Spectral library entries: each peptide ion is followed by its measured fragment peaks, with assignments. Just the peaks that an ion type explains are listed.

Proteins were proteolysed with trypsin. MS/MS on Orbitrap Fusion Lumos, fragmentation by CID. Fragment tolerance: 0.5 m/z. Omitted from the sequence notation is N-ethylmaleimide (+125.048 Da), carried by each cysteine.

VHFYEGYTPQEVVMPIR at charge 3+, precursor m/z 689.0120
385.20;1742 (y3)
516.16;4512 (y4)
517.14;539 (y4 M+1)
534.76;10000 (y9(2+))
585.29;2488 (y10(2+))
615.31;7300 (y5)
676.50;859 (b11(2+))
714.18;1088 (y6)
716.68;2297 (b12-H2O(2+))
725.79;5024 (b12(2+))
766.34;1840 (b13-H2O(2+))
775.18;4937 (b13(2+))
840.83;2947 (b14(2+))
843.14;1120 (y7)
896.07;1466 (b7)
997.52;4863 (b8)
1068.36;766 (y9)
Posterior probability: 99%

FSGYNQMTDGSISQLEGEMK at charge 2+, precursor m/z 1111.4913
464.06;1885 (y4)
592.99;1410 (y5)
678.88;771 (b6-H2O)
680.02;1009 (b6-NH3)
697.03;880 (b6)
706.13;2126 (y6)
828.12;1041 (b7)
921.27;10000 (y8)
929.21;933 (b8)
1026.20;1344 (b9-H2O)
1034.26;2749 (y9)
1044.29;3499 (b9)
1083.16;925 (b10-H2O)
1084.30;1469 (b10-NH3)
1121.61;1998 (y10)
1170.29;771 (b11-H2O)
1178.54;8037 (y11)
1188.39;768 (b11)
1283.31;2384 (b12-H2O)
1293.56;6724 (y12)
1294.52;853 (y12 M+1)
1301.42;2012 (b12)
1370.45;818 (b13-H2O)
1376.52;1189 (y13-H2O)
1394.58;7788 (y13)
1507.41;779 (y14-H2O)
1525.58;4871 (y14)
1629.50;1075 (b15)
1653.67;1412 (y15)
1758.62;1287 (b16)
1767.59;1635 (y16)
Posterior probability: 99%

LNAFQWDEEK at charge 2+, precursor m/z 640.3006
228.15;2253 (b2)
276.13;838 (y2)
299.14;2744 (b3)
387.07;963 (y3-H2O)
405.02;976 (y3)
418.16;3979 (a4)
446.19;1033 (b4)
520.13;1632 (y4)
574.03;1467 (b5)
583.79;2520 (y9(2+))
631.37;6200 (precursor-H2O(2+))
706.08;6750 (y5)
834.14;5528 (y6)
981.17;5262 (y7)
1052.43;10000 (y8)
1105.38;1647 (a9)
Posterior probability: 99%

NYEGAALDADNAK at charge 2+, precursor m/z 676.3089
250.16;1751 (a2)
278.13;3317 (b2)
332.14;922 (y3)
407.08;2636 (b3)
447.10;2076 (y4 or b4-NH3)
507.22;816 (a5)
517.16;1102 (b5-H2O)
518.11;3314 (y5 or b5-NH3)
528.64;712 (y11-H2O(2+))
535.16;3360 (b5)
588.98;2778 (b6-NH3)
633.01;8971 (y6)
667.18;2505 (precursor-H2O(2+))
702.14;4567 (b7-NH3)
719.18;2084 (b7)
746.10;7058 (y7)
817.24;10000 (y8)
818.34;1452 (y8 M+1)
834.15;1656 (b8)
888.39;2262 (y9)
905.28;733 (b9)
945.36;8335 (y10)
1020.40;695 (b10)
1074.51;9304 (y11)
1205.47;698 (b12)
Posterior probability: 99%

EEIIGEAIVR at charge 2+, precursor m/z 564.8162
258.98;502 (b2)
274.10;1288 (y2)
354.01;1798 (b3-H2O)
372.16;1118 (b3)
387.16;1690 (y3)
458.19;4358 (y4)
467.04;3854 (b4-H2O)
485.09;1294 (b4)
524.19;864 (b5-H2O)
542.18;784 (b5)
555.57;5248 (precursor-H2O(2+))
587.26;1277 (y5)
644.16;10000 (y6)
645.10;559 (y6 M+1)
757.19;3467 (y7)
870.34;1429 (y8)
936.34;1191 (b9-H2O)
Posterior probability: 99%

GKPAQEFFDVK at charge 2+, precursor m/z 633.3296
186.09;591 (b2)
246.22;1918 (y2)
337.14;314 (b4-NH3)
361.03;338 (y3)
508.26;714 (y4)
540.69;10000 (y9(2+))
624.19;2317 (precursor-H2O(2+))
784.23;525 (y6)
912.18;818 (y7)
1020.35;5435 (b9)
1080.43;9097 (y9)
1119.54;1033 (b10)
Posterior probability: 99%